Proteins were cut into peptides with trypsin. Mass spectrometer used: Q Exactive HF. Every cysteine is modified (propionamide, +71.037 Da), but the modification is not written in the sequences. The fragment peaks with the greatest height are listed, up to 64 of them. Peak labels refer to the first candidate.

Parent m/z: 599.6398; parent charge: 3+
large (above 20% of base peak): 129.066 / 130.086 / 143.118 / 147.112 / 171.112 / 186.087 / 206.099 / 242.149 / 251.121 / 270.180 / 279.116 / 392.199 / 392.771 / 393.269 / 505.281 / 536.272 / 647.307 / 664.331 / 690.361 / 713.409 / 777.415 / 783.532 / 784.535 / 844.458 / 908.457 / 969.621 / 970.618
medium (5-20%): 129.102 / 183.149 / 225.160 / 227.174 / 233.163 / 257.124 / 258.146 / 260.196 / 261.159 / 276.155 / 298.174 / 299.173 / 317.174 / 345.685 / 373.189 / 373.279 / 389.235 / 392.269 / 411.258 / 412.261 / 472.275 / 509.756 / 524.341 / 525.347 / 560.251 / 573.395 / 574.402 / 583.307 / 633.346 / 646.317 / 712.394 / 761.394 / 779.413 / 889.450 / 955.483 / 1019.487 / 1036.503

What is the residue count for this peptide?
A total of 15 residues.

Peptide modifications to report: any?
Yes, this peptide has oxidation on M12.

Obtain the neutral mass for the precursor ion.
(m/z − 1.00728) × 3 = 1795.898 Da.

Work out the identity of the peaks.
  147.11 y1 +K
  276.16 y2 +E
  389.24 y3 +L
  536.27 y4 +M(+15.99)
  664.33 y5 +Q
  777.42 y6 +L
  908.46 y7 +M
  1036.50 y8 +Q
  279.12 b2 +MF
  392.20 b3 +L
  505.28 b4 +L
  633.35 b5 +Q
  690.36 b6 +G
  761.39 b7 +A
  889.45 b8 +Q
  129.10 y1-H2O
  130.09 y1-NH3
  258.15 y2-H2O
  472.28 y4-CH4SO
  646.32 y5-H2O
  647.31 y5-NH3
  844.46 y7-CH4SO
  1019.49 y8-NH3
  509.76 y8-H2O++
  251.12 a2
  129.07 int. GA
  186.09 int. QG
  227.17 int. LL
  233.16 int. FL-CO
  242.15 int. LQ
  257.12 int. QGA
  261.16 int. FL
  299.17 int. LQG
  373.19 int. QML

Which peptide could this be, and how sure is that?
- MFLLQGAQMLQM(+15.99)LEK (confidence 99%)
Probable second peptide in the scan: VAVLGASGGIGQPLSLLLK [z=3] - b2 171.11, y2 260.20, b3 270.18, y3 373.28, y5 573.40, b9 712.39, y7 783.53